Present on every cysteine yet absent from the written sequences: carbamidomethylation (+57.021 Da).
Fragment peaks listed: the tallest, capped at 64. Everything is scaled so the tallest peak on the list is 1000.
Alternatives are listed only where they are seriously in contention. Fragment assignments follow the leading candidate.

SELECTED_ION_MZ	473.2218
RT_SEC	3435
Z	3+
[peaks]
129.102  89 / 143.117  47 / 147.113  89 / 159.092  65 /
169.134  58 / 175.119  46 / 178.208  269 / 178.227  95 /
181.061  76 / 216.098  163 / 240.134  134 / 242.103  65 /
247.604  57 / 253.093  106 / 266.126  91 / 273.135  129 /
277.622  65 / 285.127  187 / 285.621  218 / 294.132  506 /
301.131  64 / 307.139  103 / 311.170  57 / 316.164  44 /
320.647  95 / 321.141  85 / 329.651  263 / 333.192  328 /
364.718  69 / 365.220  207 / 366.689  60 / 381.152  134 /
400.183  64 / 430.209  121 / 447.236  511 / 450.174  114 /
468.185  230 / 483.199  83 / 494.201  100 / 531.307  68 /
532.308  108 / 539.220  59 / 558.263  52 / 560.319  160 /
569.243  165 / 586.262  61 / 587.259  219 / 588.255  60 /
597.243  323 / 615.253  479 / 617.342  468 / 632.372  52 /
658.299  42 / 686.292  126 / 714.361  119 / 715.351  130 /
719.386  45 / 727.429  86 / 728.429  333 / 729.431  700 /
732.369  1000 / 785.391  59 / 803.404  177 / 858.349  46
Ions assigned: 147.113 = y1 +K | 333.192 = y2 +W | 447.236 = y3 +N | 560.319 = y4 +I | 617.342 = y5 +G | 732.369 = y6 +N(deam) | 366.689 = y6 2+ | 803.404 = y7 +A | 266.126 = b3 +GAH | 381.152 = b4 +D | 468.185 = b5 +S | 615.253 = b6 +F | 686.292 = b7 +A | 858.349 = b9 +N(deam)G | 129.102 = y1-H2O | 316.164 = y2-NH3 | 430.209 = y3-NH3 | 450.174 = b5-H2O | 597.243 = b6-H2O | 587.259 = a6 | 658.299 = a7 | 253.093 = HD internal | 273.135 = NW-CO internal | 301.131 = NW internal | 400.183 = N(deam)GIN internal | 159.092 = immonium W
Proposed peptide: GAHDSFAN(deam)GINWK - almost certain
Modified residues: deamidation on N8
Error: +0.9 ppm
Bond coverage: 10 of 12
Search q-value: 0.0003
Protein: Ficolin 2 (LOC100427524, A0A5F8AQE9)
Taxon: Macaca mulatta
Order taken from the database: G1-H3

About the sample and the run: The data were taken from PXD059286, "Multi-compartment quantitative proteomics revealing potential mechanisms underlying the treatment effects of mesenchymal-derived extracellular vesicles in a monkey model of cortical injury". Sample origin: Macaca mulatta. Sample conditions: material: depleted plasma; health: cortical injury of primary motor cortex; time: 14 days after injury (before second infusion). Peptides were produced with trypsin as the protease. The measurements used Orbitrap Fusion Lumos as the mass spectrometer and HCD for fragmentation.